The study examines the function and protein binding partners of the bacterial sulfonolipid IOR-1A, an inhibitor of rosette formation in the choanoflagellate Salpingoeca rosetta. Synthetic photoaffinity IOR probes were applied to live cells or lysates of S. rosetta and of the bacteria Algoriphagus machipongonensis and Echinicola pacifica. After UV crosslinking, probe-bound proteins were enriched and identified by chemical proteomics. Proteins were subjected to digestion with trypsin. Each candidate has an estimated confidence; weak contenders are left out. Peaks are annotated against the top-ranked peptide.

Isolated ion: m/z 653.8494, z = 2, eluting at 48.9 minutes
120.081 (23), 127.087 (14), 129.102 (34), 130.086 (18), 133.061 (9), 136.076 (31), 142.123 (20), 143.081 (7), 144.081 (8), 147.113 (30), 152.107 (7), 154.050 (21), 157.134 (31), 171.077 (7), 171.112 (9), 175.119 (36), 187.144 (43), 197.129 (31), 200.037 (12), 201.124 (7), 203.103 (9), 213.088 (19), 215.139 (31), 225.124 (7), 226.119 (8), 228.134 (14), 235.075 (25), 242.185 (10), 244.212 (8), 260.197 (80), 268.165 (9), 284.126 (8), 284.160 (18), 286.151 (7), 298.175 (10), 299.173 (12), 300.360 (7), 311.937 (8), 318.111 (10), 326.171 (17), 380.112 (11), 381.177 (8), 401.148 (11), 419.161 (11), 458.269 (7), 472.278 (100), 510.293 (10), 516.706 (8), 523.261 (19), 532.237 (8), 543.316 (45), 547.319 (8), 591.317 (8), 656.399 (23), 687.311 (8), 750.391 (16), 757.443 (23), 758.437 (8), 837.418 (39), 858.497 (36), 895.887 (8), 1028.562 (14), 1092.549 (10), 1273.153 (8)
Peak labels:
- y1, 147.113
- y2, 260.197
- y4, 472.278
- y5, 543.316
- y6, 656.399
- y7, 757.443
- y8, 858.497
- y10, 1092.549
- b2, 215.139
- y1-H2O, 129.102
- y1-NH3, 130.086
- y2-H2O, 242.185
- y10-CH4SO, 1028.562
- b2-H2O, 197.129
- b3-H2O, 284.160
- b5-H2O, 532.237
- a2, 187.144
- int TT, 203.103
- int PD, 213.088
- int SM(ox), 235.075
- int APD, 284.126
- int PDL, 326.171
Candidates:
* LTSM(ox)TTIAPDLK (99%)
Formula: C56H99N13O20S | Precursor mass error: -0.6 ppm | Intensity explained: 54% | Cleavages seen: 8 of 11 | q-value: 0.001 | Protein: AMP deaminase (PTSG_05863, F2UD04) | Neutral mass: 1305.684 Da